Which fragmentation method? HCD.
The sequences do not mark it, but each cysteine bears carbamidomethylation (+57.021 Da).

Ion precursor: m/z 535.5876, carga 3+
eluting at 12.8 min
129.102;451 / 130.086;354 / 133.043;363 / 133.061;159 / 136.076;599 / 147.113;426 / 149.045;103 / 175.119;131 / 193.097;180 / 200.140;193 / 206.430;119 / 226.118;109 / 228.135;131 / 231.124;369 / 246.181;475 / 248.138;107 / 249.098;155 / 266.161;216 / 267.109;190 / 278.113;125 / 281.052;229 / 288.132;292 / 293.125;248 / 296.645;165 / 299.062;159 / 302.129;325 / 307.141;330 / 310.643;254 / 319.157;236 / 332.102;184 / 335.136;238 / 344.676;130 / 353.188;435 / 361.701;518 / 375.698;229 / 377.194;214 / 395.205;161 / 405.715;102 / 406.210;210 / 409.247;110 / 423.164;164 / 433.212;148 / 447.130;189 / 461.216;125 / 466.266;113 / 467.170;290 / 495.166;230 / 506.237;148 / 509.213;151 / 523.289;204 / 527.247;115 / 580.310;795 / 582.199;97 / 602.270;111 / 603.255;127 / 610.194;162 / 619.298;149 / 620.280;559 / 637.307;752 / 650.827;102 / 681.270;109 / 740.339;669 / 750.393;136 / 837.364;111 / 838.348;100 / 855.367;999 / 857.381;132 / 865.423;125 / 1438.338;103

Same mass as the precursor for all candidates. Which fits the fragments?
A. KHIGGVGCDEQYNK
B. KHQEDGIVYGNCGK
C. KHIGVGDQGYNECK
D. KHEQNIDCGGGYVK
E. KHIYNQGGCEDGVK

Candidate D: KHEQNIDCGGGYVK. Per candidate, the matched b and y ions number 3 for A, 2 for B, 3 for C, 16 for D and 3 for E.

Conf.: 99%
Fragment ions:
- y1-H2O, 129.102
- y1-NH3, 130.086
- immonium C(cam), 133.043
- immonium Y, 136.076
- y1, 147.113
- int NI-CO, 200.140
- int NI, 228.135
- y2, 246.181
- int HE-H2O, 249.098
- b2, 266.161
- int HE, 267.109
- int GGY, 278.113
- b5-NH3^2+, 310.643
- b5^2+, 319.157
- int CGGG, 332.102
- int GGGY, 335.136
- b6^2+, 375.698
- b3-H2O, 377.194
- b3, 395.205
- y3, 409.247
- b7^2+, 433.212
- y4, 466.266
- b4-NH3, 506.237
- int HEQN, 509.213
- y5, 523.289
- y6, 580.310
- b5-H2O, 619.298
- b5-NH3, 620.280
- b5, 637.307
- y7, 740.339
- b6, 750.393
- y8-H2O, 837.364
- y8-NH3, 838.348
- y8, 855.367
- b7, 865.423